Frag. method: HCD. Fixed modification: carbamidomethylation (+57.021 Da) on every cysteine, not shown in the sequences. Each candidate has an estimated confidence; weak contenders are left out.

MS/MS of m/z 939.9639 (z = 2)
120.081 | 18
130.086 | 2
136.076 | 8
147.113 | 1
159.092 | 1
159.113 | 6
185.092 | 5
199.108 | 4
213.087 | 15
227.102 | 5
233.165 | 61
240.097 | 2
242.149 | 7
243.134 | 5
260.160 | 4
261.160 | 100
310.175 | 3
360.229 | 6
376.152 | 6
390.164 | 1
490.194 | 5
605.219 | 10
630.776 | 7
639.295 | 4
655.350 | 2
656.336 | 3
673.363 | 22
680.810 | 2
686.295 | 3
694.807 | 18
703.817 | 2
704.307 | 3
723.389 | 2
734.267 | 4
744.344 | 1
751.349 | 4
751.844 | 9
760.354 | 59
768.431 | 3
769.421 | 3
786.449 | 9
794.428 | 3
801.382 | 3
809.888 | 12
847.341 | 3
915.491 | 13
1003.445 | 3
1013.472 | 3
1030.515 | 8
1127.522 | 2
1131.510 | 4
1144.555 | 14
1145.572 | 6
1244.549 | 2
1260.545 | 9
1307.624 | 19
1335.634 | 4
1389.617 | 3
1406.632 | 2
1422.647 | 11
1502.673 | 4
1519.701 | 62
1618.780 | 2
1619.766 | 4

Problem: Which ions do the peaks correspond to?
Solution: 260.160 y2 +QL; 673.363 y5 +RQE; 786.449 y6 +I; 915.491 y7 +E; 1030.515 y8 +D; 1144.555 y9 +N; 1307.624 y10 +Y; 1422.647 y11 +D; 1519.701 y12 +P; 760.354 y12^2; 1618.780 y13 +V; 809.888 y13^2; 261.160 b2 +FL; 360.229 b3 +V; 1619.766 b13; 242.149 y2-18; 243.134 y2-17; 655.350 y5-18; 656.336 y5-17; 768.431 y6-18; 769.421 y6-17; 1127.522 y9-17; 1502.673 y12-17; 751.349 y12-18^2; 751.844 y12-17^2; 801.382 b13-18^2; 233.165 a2; 185.092 internal PD-28; 213.087 internal PD; 376.152 internal PDY; 490.194 internal PDYN; 605.219 internal PDYND; 734.267 internal PDYNDE; 120.081 immonium F; 136.076 immonium Y

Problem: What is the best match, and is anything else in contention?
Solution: FLVPDYNDEIRQEQL
Chance of being right: 0.99

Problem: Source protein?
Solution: KH domain-containing, RNA-binding, signal transduction-associated protein 2 (KHDRBS2, Q5VWX1), residues 158 to 172.

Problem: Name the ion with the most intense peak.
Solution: m/z 261.160 is b2: the first 2 residues (FL), charge 1+.